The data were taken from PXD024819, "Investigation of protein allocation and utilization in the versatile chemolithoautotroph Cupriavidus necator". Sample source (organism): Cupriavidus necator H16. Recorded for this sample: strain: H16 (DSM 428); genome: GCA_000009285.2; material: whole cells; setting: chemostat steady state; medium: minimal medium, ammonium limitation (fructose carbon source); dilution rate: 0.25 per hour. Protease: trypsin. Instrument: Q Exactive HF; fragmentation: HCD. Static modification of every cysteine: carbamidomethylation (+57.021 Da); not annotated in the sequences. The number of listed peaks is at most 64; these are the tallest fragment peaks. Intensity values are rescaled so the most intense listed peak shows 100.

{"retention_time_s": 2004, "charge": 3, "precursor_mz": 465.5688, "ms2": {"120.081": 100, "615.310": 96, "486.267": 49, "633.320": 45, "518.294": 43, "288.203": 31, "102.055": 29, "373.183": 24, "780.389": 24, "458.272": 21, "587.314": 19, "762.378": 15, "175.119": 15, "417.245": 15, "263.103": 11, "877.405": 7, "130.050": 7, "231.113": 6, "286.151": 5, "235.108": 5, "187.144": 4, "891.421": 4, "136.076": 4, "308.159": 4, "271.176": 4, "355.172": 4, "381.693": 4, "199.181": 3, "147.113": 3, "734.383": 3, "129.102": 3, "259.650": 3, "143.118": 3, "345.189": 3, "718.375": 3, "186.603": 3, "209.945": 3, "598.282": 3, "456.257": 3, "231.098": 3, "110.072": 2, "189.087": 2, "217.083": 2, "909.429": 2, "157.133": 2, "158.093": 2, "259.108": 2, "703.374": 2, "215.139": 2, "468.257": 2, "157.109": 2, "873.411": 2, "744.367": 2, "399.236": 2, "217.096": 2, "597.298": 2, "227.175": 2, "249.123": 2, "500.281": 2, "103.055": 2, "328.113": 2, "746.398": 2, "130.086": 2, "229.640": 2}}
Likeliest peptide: RESLEFDTEIR (prob. 0.99)
Modifications: none
Error: +0.6 ppm
Matched intensity: 89%
Bonds covered: 9 of 10
Organism: Cupriavidus necator
Measured neutral mass: 1393.685 Da
Stretches of unproven order: R1-E2
What each peak is: 102.055 imm. E; 120.081 imm. F; 157.109 y1-H2O; 158.093 y1-NH3; 175.119 y1; 189.087 int. ES-CO; 217.083 int. ES; 231.098 int. TE; 235.108 int. FD-CO; 259.650 y4++; 263.103 int. FD; 271.176 y2-NH3; 286.151 b2; 288.203 y2; 308.159 b5++; 345.189 a3; 355.172 b3-H2O; 373.183 b3; 381.693 b6++; 399.236 y3-H2O; 417.245 y3; 458.272 a4; 468.257 b4-H2O; 486.267 b4; 500.281 y4-H2O; 518.294 y4; 587.314 a5; 597.298 b5-H2O; 598.282 b5-NH3; 615.310 b5; 633.320 y5; 734.383 a6; 744.367 b6-H2O; 762.378 b6; 780.389 y6; 877.405 b7; 891.421 y7-H2O; 909.429 y7